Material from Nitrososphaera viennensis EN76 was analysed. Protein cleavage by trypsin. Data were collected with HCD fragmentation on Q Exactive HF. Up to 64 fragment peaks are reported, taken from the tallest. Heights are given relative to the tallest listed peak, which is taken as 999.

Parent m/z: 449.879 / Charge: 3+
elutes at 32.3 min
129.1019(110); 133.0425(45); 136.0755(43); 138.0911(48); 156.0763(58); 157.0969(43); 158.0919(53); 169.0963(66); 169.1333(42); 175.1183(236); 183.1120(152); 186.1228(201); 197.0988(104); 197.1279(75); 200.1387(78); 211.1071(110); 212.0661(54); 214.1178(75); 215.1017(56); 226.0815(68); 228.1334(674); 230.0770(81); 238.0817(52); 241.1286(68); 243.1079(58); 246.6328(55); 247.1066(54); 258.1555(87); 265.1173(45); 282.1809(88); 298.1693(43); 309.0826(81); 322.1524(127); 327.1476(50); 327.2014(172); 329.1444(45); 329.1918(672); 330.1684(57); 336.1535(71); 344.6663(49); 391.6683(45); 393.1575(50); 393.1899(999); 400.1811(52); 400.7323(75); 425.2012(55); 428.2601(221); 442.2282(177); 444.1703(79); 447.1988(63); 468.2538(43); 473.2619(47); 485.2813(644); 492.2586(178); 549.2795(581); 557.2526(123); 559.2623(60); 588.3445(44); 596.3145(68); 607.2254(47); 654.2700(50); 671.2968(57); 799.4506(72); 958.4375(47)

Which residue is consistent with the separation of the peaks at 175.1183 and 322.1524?
The interval measures 147.0341 and matches methionine (M) with oxidation, residue mass 147.0354.

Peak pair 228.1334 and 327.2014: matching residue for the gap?
Taking the difference yields 99.0680, in agreement with valine (V), residue mass 99.0684.

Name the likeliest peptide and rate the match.
LNVDDNQGVAM[+15.9949]R, probability 99%

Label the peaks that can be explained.
129.1019 internal-GV-CO, 157.0969 internal-GV, 158.0919 y1-NH3, 175.1183 y1, 186.1228 internal-NV-CO, 197.0988 y3²⁺, 200.1387 a2, 211.1071 b2-NH3, 214.1178 internal-NV, 215.1017 internal-VD, 228.1334 b2, 230.0770 internal-DN, 243.1079 internal-NQ, 246.6328 y4²⁺, 258.1555 y2-CH4SO, 322.1524 y2, 327.2014 b3, 329.1444 internal-NVD, 329.1918 y3-CH4SO, 393.1899 y3, 425.2012 b4-NH3, 428.2601 y4-CH4SO, 442.2282 b4, 444.1703 internal-NVDD, 485.2813 y5-CH4SO, 492.2586 y4, 549.2795 y5, 557.2526 b5, 654.2700 b6-NH3, 671.2968 b6

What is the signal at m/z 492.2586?
Assignment for m/z 492.2586: y4, i.e. the last 4 residues (VAMR), charge 1+.

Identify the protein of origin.
Putative thioredoxin (trxA1, A0A060HL08), residues 64 to 75.

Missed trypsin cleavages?
Missed cleavages: none.

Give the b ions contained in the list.
b2, b3, b4, b5 and b6.